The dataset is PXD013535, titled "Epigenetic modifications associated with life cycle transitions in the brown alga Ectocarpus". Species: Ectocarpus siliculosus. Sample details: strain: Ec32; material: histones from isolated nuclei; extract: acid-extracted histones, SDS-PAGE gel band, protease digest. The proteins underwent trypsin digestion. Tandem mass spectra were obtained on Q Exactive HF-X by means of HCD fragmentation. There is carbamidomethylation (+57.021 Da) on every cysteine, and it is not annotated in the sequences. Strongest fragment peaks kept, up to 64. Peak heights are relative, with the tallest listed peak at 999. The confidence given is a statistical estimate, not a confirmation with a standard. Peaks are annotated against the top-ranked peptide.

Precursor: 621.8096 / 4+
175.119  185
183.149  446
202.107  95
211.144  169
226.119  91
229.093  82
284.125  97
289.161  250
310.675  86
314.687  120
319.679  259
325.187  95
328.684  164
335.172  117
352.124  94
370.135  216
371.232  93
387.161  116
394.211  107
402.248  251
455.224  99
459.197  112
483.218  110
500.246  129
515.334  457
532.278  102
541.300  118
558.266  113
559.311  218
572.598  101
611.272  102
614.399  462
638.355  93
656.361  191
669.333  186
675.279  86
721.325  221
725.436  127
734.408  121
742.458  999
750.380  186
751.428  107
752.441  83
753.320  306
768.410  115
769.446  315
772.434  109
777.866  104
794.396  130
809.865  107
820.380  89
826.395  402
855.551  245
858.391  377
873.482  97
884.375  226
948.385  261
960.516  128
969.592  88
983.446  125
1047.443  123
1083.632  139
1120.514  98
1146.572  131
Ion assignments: 675.279 y5, 948.385 y8, 1047.443 y9, 753.320 y13++, 809.865 y14++, 858.391 y15++, 572.598 y15+++, 371.232 b3, 559.311 b5, 656.361 b6, 328.684 b6++, 769.446 b7, 983.446 y9-CH4SO, 1120.514 y10-CH4SO, 721.325 y13-CH4SO++, 777.866 y14-CH4SO++, 826.395 y15-CH4SO++, 541.300 b5-H2O, 638.355 b6-H2O, 319.679 b6-H2O++, 751.428 b7-H2O, 459.197 SAYH internal, 532.278 PISAY internal, 669.333 PISAYH internal
Putative peptide: LKESTPLPISAYHVSGEYAM(ox)M(ox)K (90%)
Modifications: oxidation on M20 and oxidation on M21 | Calculated monoisotopic mass: 2483.2076 Da | Explained intensity: 38% | Backbone bonds with an ion: 9 of 21 | Organism: Ectocarpus siliculosus | Observed mass: 2483.209 Da
Probable co-eluting peptide: ASGGNIQVLINR [z=2] - 175.119 y1, 289.161 y2, 387.161 b5, 402.248 y3, 500.246 b6, 614.399 y5, 742.458 y6, 1083.632 y10